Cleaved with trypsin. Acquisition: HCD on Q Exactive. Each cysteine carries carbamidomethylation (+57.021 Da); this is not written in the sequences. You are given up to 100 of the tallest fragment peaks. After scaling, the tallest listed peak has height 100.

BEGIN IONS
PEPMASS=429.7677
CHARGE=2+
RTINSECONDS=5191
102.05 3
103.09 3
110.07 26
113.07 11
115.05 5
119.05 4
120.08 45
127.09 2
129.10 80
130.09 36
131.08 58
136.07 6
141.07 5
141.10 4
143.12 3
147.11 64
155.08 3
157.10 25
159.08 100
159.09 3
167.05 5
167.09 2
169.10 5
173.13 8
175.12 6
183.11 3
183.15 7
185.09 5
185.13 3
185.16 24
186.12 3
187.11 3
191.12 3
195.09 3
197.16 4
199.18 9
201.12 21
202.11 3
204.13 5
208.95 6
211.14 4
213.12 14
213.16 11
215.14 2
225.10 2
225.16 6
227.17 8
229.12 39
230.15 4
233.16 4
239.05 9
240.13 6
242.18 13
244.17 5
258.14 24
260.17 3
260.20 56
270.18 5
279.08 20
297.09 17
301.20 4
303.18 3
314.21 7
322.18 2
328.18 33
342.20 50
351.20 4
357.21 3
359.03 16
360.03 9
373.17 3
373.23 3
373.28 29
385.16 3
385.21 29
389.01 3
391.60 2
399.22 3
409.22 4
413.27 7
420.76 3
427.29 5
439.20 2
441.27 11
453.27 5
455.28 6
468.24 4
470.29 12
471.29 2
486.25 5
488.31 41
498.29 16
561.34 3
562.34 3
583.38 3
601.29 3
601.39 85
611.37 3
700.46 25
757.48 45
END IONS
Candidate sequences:
1. TGVIDILK (confident, 99%)
Modified residues: none
Formula: C39H71N9O12
Monoisotopic mass: 857.5222 Da
Mass error: -1.6 ppm
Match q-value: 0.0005
Assignments: y1-H2O 129.10 | y1-NH3 130.09 | a2 131.08 | b2-H2O 141.07 | y1 147.11 | int. GV 157.10 | b2 159.08 | int. VI-CO 185.16 | int. IL-CO 199.18 | int. ID-CO 201.12 | int. VI 213.16 | int. IL 227.17 | int. ID 229.12 | a3 230.15 | b3-H2O 240.13 | y2-H2O 242.18 | b3 258.14 | y2 260.20 | int. GVI 270.18 | y5 2+ 301.20 | int. VID 328.18 | int. IDI 342.20 | y3 373.28 | int. GVID 385.21 | parent-H2O 2+ 420.76 | int. VIDI 441.27 | int. IDIL 455.28 | b5-H2O 468.24 | y4-H2O 470.29 | b5 486.25 | y4 488.31 | y5-H2O 583.38 | y5 601.39 | y6 700.46 | y7 757.48